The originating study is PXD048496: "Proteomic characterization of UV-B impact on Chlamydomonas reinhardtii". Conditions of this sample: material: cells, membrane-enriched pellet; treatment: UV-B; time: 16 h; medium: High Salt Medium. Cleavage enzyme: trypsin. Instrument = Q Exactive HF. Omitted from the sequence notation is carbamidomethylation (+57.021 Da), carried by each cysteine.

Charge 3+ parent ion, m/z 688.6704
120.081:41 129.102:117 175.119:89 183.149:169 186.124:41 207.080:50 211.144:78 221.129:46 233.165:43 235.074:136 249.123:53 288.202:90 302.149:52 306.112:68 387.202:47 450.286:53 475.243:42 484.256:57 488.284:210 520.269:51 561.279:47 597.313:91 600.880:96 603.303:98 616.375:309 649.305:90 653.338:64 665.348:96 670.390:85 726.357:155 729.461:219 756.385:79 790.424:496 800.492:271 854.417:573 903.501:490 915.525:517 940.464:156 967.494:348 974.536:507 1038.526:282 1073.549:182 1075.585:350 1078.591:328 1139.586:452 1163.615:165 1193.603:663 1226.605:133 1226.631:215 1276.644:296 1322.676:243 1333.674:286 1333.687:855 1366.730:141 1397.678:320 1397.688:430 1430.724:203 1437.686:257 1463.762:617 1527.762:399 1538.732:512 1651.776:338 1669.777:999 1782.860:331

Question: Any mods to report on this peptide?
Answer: Yes, it bears oxidation on M1 and oxidation on M15.

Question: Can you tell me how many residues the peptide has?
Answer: Residues: 18.

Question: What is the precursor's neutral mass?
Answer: The neutral mass is 2062.989 Da, from (m/z − 1.00728) × 3.

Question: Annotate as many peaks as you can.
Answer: y12-CH4SO (1333.687), y6 (854.417), y8-CH4SO (974.536), y6-CH4SO (790.424), y7-CH4SO (903.501), y9 (1139.586), y12 (1397.688), y9-CH4SO (1075.585), y7 (967.494), y8 (1038.526), y11-H2O (1322.676), y10 (1226.631), y5 (726.357), b2 (235.074), y4 (597.313), b6-H2O (649.305), y1 (175.119), b3 (306.112), y7²⁺ (484.256), y3 (450.286), a2 (207.080), y7-H2O²⁺ (475.243), immonium F (120.081)

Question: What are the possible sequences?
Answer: M[Oxidation]SATFIGNSTAIQEM[Oxidation]FKR [firm]

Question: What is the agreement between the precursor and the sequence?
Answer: By calculation the m/z is 688.6678, which means an error of +3.8 ppm.